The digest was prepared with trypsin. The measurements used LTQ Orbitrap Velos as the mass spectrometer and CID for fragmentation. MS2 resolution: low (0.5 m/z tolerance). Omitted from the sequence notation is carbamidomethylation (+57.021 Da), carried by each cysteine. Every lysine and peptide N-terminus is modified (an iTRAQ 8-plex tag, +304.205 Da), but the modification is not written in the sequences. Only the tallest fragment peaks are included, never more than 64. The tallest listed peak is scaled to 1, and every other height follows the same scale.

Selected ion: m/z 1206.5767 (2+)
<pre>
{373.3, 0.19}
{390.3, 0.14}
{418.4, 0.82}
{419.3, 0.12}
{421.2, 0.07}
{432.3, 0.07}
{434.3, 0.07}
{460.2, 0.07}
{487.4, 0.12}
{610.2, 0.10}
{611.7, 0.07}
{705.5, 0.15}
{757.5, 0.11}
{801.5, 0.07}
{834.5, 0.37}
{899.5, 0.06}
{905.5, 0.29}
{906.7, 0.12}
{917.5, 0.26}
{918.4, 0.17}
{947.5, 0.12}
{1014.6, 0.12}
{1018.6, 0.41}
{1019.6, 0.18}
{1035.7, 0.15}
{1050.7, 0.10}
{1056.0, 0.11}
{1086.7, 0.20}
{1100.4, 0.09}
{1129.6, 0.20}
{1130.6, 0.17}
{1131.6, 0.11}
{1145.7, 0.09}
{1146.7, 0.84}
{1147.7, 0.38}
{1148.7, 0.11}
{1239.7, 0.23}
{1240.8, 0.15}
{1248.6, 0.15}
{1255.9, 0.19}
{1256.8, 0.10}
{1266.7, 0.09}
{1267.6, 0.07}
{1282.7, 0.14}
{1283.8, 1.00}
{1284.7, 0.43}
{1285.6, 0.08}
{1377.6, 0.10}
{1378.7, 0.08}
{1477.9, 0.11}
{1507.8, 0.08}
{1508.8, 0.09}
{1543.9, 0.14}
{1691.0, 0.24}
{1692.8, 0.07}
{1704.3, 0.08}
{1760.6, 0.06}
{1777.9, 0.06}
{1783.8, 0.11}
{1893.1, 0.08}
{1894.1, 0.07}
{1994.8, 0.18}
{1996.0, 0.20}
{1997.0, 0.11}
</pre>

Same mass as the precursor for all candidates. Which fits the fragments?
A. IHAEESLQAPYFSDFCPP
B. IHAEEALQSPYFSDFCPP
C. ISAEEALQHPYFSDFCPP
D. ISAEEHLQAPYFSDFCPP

Choice C (ISAEEALQHPYFSDFCPP). Matched b and y ions stand at 11 for A, 11 for B, 19 for C and 14 for D.

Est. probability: 0.99
Assignments:
ion	m/z
y3	373.3
a1	390.3
b1	418.4
b1 M+1	419.3
b2-H2O	487.4
b4	705.5
b5	834.5
b6	905.5
b6 M+1	906.7
y8-H2O	1014.6
b7	1018.6
b7 M+1	1019.6
y9 or b8-NH3	1129.6
b8	1146.7
b8 M+1	1147.7
y10-H2O	1248.6
y10	1266.7
y10 M+1	1267.6
b9	1283.8
b9 M+1	1284.7
y11-NH3	1377.6
y11-NH3 M+1	1378.7
y12	1507.8
y12 M+1	1508.8
b11	1543.9
b12	1691.0
b13	1777.9
b14	1893.1
b14 M+1	1894.1
y17	1994.8
y17 M+1	1996.0